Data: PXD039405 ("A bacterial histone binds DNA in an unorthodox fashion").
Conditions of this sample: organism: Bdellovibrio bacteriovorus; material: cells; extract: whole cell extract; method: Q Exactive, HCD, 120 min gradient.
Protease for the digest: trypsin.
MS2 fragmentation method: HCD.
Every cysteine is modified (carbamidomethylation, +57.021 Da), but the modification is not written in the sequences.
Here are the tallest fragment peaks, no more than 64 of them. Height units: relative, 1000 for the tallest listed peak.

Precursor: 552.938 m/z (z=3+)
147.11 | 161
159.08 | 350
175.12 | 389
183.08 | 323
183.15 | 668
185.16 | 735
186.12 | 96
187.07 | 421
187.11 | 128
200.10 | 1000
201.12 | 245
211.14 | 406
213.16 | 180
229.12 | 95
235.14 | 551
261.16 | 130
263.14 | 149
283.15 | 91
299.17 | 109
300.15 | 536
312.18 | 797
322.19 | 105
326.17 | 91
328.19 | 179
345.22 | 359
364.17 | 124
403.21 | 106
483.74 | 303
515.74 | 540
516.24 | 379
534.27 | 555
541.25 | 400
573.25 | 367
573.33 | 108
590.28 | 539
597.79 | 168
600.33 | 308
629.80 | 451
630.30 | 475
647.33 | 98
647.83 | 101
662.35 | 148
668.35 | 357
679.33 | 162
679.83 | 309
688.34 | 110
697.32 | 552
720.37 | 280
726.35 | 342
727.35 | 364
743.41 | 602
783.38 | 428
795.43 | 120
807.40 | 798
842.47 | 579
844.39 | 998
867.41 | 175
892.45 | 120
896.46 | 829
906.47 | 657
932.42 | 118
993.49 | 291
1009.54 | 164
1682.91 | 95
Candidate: DAIVIDVGM[Oxidation]HGSGQGGK - firm, 99%
Mods: oxidation on M9 | Calculated mass: 1655.7937 Da | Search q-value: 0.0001 | From protein: Bifunctional protein FolD (folD, Q6MI74) | Residues: 223-239 | Protein's organism: Bdellovibrio bacteriovorus | Neutral mass: 1655.792 Da
Matched peaks:
147.11 | 161 <y1>
159.08 | 350 <a2>
175.12 | 389 <unknown>
183.08 | 323 <unknown>
183.15 | 668 <unknown>
185.16 | 735 <unknown>
186.12 | 96 <y2-H2O>
187.07 | 421 <b2>
187.11 | 128 <y2-NH3>
200.10 | 1000 <unknown>
201.12 | 245 <unknown>
211.14 | 406 <unknown>
213.16 | 180 <unknown>
229.12 | 95 <unknown>
235.14 | 551 <unknown>
261.16 | 130 <y3>
263.14 | 149 <unknown>
283.15 | 91 <unknown>
299.17 | 109 <unknown>
300.15 | 536 <b3>
312.18 | 797 <unknown>
322.19 | 105 <unknown>
326.17 | 91 <unknown>
328.19 | 179 <internal-VID>
345.22 | 359 <unknown>
364.17 | 124 <y8^2>
403.21 | 106 <unknown>
483.74 | 303 <y11-CH4SO^2>
515.74 | 540 <y11^2>
516.24 | 379 <y6-NH3>
534.27 | 555 <b10^2>
541.25 | 400 <y12-CH4SO^2>
573.25 | 367 <y12^2>
573.33 | 108 <unknown>
590.28 | 539 <y7>
597.79 | 168 <y13-CH4SO^2>
600.33 | 308 <unknown>
629.80 | 451 <y13^2>
630.30 | 475 <y13^2 13C>
647.33 | 98 <y14-CH4SO^2>
647.83 | 101 <y14-CH4SO^2 13C>
662.35 | 148 <unknown>
668.35 | 357 <unknown>
679.33 | 162 <y14^2>
679.83 | 309 <unknown>
688.34 | 110 <unknown>
697.32 | 552 <unknown>
720.37 | 280 <unknown>
726.35 | 342 <unknown>
727.35 | 364 <y8>
743.41 | 602 <unknown>
783.38 | 428 <unknown>
795.43 | 120 <unknown>
807.40 | 798 <unknown>
842.47 | 579 <unknown>
844.39 | 998 <unknown>
867.41 | 175 <y10-CH4SO>
892.45 | 120 <unknown>
896.46 | 829 <unknown>
906.47 | 657 <unknown>
932.42 | 118 <unknown>
993.49 | 291 <unknown>
1009.54 | 164 <unknown>
1682.91 | 95 <unknown>